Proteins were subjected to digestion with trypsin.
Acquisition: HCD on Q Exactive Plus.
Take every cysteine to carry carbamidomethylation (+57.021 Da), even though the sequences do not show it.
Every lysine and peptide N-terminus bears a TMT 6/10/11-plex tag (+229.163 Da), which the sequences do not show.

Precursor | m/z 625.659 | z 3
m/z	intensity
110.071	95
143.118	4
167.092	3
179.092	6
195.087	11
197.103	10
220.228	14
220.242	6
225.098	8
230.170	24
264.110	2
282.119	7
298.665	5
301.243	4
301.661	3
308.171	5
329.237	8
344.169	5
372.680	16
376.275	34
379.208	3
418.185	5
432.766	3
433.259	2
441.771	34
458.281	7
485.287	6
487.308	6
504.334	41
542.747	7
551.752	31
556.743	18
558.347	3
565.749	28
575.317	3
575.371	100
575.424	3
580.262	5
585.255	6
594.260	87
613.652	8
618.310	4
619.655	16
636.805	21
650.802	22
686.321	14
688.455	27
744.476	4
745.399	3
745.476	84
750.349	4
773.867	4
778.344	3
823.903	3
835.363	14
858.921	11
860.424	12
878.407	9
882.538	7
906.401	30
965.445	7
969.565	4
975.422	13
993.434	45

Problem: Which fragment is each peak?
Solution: y1 = 376.275 | y2 = 504.334 | y3 = 575.371 | y4 = 688.455 | y5 = 745.476 | y6 = 882.538 | y6(2+) = 441.771 | y7 = 969.565 | y7(2+) = 485.287 | y12(2+) = 773.867 | b1 = 329.237 | b2 = 458.281 | b3 = 618.310 | b4 = 778.344 | b5 = 835.363 | b6 = 906.401 | b7 = 993.434 | b8(2+) = 565.749 | b9(2+) = 594.260 | b10(2+) = 650.802 | b11(2+) = 686.321 | b12(2+) = 750.349 | y2-NH3 = 487.308 | y3-NH3 = 558.347 | y6-NH3(2+) = 433.259 | b7-H2O = 975.422 | b8-H2O(2+) = 556.743 | b9-H2O(2+) = 585.255 | a1 = 301.243 | a6 = 878.407 | parent-H2O(3+) = 619.655 | internal-HG-CO = 167.092 | internal-HG = 195.087 | internal-SH-CO = 197.103 | internal-SH = 225.098 | internal-SHG-H2O = 264.110 | internal-SHG = 282.119 | internal-HGI = 308.171 | internal-HGIA = 379.208 | immonium H = 110.071 | cleaved tag = 230.170

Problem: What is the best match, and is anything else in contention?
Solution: VECCGASHGIAQK
Probability: 0.99
Other candidates: none close